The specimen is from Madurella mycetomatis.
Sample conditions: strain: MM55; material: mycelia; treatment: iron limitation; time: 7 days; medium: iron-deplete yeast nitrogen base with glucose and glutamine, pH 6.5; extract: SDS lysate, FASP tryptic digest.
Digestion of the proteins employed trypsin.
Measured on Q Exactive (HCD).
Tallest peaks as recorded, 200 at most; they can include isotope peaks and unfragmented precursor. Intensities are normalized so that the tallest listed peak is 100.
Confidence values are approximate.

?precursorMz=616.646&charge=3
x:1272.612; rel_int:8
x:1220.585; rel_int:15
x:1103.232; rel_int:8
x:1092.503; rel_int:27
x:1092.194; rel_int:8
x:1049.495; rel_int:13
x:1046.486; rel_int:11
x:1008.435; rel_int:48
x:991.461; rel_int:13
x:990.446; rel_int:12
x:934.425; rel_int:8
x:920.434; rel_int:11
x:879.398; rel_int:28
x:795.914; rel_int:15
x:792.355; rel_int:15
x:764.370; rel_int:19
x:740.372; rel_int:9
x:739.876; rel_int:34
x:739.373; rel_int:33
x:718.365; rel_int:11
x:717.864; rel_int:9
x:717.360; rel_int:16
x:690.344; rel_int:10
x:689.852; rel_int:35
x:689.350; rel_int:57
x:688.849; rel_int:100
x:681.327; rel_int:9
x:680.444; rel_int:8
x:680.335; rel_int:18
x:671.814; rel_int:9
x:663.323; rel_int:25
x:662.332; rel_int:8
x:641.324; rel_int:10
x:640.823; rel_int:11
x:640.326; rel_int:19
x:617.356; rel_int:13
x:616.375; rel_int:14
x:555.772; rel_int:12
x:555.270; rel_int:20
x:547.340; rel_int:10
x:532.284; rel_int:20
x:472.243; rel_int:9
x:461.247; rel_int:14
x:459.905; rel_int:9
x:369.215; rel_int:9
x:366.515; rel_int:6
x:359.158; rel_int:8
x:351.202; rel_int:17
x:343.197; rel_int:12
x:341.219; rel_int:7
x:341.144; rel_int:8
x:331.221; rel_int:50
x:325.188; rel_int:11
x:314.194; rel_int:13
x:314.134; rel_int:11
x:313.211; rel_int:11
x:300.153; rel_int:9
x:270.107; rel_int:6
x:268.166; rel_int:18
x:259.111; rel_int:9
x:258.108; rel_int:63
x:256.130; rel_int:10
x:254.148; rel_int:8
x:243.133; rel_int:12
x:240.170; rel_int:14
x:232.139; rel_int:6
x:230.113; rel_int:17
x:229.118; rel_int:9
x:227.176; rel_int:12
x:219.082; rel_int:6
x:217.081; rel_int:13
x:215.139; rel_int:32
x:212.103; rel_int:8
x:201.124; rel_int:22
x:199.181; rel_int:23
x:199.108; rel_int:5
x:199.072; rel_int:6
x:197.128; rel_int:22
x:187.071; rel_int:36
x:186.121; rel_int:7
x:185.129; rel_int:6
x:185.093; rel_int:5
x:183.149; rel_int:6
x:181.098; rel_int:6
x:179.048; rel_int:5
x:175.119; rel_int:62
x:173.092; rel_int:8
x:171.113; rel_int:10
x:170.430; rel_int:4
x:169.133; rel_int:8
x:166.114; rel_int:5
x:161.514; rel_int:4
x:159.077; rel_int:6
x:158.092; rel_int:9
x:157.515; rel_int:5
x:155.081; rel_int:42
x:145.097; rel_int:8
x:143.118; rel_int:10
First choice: AGEITPGITAQEYADRR
How sure: firm
Mods: none
Theoretical neutral mass: 1846.9173 Da
Matched intensity: 47%
Cleavages seen: 7 of 16
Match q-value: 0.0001
Source protein: Xaa-Pro aminopeptidase (MMYC01_210124, A0A175VSM2)
Residues: 8-24
Taxon: Madurella mycetomatis
Order taken from the database: A1-E3, G7-I8, T9-D15
Ions assigned: 158.092 y1-NH3 | 166.114 y2++ | 175.119 y1 | 230.113 a3 | 256.130 internal TPG | 258.108 b3 | 259.111 b3 isotope | 268.166 internal PGI | 300.153 internal GEI | 313.211 y2-H2O | 314.194 y2-NH3 | 331.221 y2 | 343.197 internal GITA | 369.215 internal ITPG | 472.243 b5 | 555.270 y9++ | 555.772 y9++ isotope | 640.326 y11++ | 640.823 y11++ isotope | 641.324 y11++ 2nd isotope | 662.332 y5-H2O | 663.323 y5-NH3 | 688.849 y12++ | 689.350 y12++ isotope | 689.852 y12++ 2nd isotope | 739.373 y13++ | 739.876 y13++ isotope | 740.372 y13++ 2nd isotope | 795.914 y14++ | 991.461 y8-NH3 | 1092.503 y9-NH3